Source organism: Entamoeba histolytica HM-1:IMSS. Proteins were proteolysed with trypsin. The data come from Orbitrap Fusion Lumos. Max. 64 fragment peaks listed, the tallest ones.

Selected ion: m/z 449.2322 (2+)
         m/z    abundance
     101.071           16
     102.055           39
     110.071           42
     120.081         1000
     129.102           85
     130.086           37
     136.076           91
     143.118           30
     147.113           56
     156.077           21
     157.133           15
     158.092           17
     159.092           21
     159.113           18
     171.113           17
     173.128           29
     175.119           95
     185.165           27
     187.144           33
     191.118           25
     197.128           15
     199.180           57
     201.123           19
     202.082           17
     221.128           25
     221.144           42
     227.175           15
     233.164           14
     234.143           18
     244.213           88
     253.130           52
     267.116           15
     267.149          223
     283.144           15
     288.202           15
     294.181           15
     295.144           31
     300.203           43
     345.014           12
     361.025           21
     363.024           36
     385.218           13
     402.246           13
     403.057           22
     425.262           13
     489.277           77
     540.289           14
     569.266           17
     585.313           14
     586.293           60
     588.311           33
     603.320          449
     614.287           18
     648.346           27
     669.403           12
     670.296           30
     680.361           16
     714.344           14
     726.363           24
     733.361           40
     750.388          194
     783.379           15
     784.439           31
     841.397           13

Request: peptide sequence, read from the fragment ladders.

For precursor m/z 449.2322 and charge 2+: neutral mass 896.450 Da.

Beginning at water plus a proton (19.018), read the y ions from the C-terminus:
y1 175.119: +156.101 = R
y2 288.202: +113.083 = L/I
y3 402.246: +114.044 = N
y4 489.277: +87.031 = S
y5 603.320: +114.043 = N
y6 750.388: +147.068 = F
Whole peptide (MH+) minus the last y ion: 147.07 = F

Answer: the peptide is FFNSNIR, with calculated mass 896.450 Da. Telling L from I takes more than these masses.

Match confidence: 99%
Interpreted peaks:
mz,ion
175.119,y1 +R
288.202,y2 +I
402.246,y3 +N
489.277,y4 +S
603.320,y5 +N
750.388,y6 +F
295.144,b2 +FF
158.092,y1-NH3
385.218,y3-NH3
585.313,y5-H2O
586.293,y5-NH3
733.361,y6-NH3
267.149,a2
202.082,internal NS
120.081,Imm-F